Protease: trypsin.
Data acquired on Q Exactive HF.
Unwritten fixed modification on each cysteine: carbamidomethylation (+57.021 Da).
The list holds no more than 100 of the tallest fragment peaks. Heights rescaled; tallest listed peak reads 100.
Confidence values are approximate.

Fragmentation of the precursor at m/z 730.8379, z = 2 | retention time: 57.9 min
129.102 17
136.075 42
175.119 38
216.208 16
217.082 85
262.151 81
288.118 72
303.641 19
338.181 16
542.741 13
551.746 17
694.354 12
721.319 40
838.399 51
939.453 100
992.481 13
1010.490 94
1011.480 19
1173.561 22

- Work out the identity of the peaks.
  {"175.119": "y1 +R", "262.151": "y2 +S", "694.354": "y6", "838.399": "y8 +GS", "939.453": "y9 +T", "1010.490": "y10 +A", "1173.561": "y11 +Y", "217.082": "b2 +TD", "288.118": "b3 +A", "992.481": "y10-18", "136.075": "imm(Y)"}

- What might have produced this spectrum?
  TDAYATGSGFLDSR (99%)